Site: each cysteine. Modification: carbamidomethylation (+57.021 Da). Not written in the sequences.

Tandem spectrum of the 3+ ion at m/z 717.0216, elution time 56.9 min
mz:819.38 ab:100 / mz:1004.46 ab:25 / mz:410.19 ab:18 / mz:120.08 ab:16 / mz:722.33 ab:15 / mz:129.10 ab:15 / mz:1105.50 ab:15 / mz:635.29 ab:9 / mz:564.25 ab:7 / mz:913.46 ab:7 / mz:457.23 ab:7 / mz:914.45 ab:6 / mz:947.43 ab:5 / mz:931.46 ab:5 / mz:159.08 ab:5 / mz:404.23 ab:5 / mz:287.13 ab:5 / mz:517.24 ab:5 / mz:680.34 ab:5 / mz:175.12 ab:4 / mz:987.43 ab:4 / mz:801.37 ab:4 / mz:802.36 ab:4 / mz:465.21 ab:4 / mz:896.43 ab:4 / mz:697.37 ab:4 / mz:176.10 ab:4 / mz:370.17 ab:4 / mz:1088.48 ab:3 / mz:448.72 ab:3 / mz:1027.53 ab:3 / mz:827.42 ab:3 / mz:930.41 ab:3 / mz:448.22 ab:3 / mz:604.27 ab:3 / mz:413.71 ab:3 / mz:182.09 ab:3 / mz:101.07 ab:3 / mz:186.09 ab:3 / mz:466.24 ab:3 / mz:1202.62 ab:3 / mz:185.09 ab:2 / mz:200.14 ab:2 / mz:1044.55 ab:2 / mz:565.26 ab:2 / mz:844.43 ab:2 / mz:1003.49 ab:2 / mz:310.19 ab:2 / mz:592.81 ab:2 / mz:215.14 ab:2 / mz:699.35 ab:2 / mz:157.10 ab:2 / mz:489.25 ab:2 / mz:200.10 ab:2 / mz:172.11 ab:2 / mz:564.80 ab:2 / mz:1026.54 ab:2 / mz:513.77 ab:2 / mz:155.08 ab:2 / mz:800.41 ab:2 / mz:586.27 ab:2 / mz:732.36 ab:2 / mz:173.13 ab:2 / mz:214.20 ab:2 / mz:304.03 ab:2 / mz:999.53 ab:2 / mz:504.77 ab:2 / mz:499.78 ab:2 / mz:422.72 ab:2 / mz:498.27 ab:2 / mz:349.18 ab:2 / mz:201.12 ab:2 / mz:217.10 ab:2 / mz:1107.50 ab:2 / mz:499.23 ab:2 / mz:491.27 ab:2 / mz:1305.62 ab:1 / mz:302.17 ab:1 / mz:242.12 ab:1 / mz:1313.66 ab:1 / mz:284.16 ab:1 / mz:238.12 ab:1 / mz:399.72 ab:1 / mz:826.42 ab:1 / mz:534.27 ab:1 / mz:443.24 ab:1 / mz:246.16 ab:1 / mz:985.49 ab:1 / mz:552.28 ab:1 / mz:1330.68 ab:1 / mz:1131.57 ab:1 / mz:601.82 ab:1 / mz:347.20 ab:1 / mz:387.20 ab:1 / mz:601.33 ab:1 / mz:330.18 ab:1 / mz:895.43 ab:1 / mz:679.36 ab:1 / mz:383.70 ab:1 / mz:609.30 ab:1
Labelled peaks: 175.12 = y1 +R, 246.16 = y2 +A, 347.20 = y3 +T, 404.23 = y4 +G, 564.25 = y5 +C, 635.29 = y6 +A, 722.33 = y7 +S, 819.38 = y8 +P, 410.19 = y8^2, 947.43 = y9 +Q, 1004.46 = y10 +G, 1105.50 = y11 +T, 1305.62 = y13 +SL, 200.10 = b2 +QA, 697.37 = b8, 349.18 = b8^2, 844.43 = b9 +F, 422.72 = b9^2, 931.46 = b10 +S, 466.24 = b10^2, 1044.55 = b11 +L, 1202.62 = b13 +TG, 1330.68 = b14 +Q, 330.18 = y3-17, 387.20 = y4-17, 801.37 = y8-18, 930.41 = y9-17, 465.21 = y9-18^2, 987.43 = y10-17, 1088.48 = y11-17, 182.09 = b2-18, 310.19 = b3-18, 552.28 = b6-17, 609.30 = b7-17, 679.36 = b8-18, 680.34 = b8-17, 826.42 = b9-18, 413.71 = b9-18^2, 913.46 = b10-18, 914.45 = b10-17, 457.23 = b10-18^2, 1026.54 = b11-18, 513.77 = b11-18^2, 592.81 = b13-18^2, 1313.66 = b14-17, 101.07 = a1, 172.11 = a2, 155.08 = internal-PG, 157.10 = internal-PS-28, 159.08 = internal-TG, 173.13 = internal-SL-28, 185.09 = internal-PS, 186.09 = internal-GQ, 200.14 = internal-AK, 201.12 = internal-SL, 215.14 = internal-LT, 242.12 = internal-PGS, 284.16 = internal-SLT-18, 287.13 = internal-TGQ, 302.17 = internal-SLT, 517.24 = internal-PGSGAF, 120.08 = imm F
First choice: QAKPGSGAFSLTGQPSACGTAR, very strong
Modifications: only the fixed ones | Elemental formula: C89H145N29O31S | Calculated mass: 2148.0382 Da | Precursor error: +2.2 ppm | Share of listed intensity explained: 79% | Bonds covered: 15 of 21 | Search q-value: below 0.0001 | Protein: Nitrate reductase (napA, A0AAI8QH72) | Precursor neutral mass: 2148.043 Da | Order not shown by the fragments: Q1-A2, K3-A8

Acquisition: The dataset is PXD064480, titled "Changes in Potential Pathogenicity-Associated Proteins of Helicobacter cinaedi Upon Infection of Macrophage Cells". The sample comes from Helicobacter cinaedi CCUG 18818 = ATCC BAA-847. The sample: strain: ATCC BAA-847. Cleaved with trypsin. The instrument was Q Exactive HF.